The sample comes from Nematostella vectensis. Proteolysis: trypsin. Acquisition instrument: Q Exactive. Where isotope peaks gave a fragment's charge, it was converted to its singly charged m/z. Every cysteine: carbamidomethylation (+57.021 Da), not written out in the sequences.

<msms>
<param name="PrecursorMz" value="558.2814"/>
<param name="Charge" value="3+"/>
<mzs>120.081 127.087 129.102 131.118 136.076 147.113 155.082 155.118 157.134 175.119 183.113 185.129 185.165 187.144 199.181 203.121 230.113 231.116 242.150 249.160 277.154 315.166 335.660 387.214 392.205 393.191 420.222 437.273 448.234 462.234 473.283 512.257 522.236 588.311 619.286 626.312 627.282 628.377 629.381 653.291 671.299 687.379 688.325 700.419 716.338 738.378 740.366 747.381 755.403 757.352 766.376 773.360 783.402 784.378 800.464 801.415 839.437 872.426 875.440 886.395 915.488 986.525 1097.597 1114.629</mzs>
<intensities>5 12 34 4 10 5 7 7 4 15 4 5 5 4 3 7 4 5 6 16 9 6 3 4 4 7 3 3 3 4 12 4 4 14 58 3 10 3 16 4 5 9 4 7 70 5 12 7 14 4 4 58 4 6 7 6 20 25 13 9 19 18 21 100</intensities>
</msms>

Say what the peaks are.
175.119 y1
393.191 y3
522.236 y4
619.286 y5
716.338 y6
773.360 y7
872.426 y8
230.113 b4++
688.325 b6
801.415 b7
671.299 b6-NH3
335.660 b6-H2O++
783.402 b7-H2O
784.378 b7-NH3
392.205 b7-H2O++

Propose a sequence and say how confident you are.
QSDKQTLVGPPESMR
Estimated probability: 0.99

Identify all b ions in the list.
b4, b6 and b7.

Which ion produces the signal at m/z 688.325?
At m/z 688.325: b6, corresponding to the first 6 residues (QSDKQT), charge 1+.

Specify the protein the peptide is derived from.
PCI domain-containing protein (NEMVEDRAFT_v1g20376, A7S347), residues 667 to 681.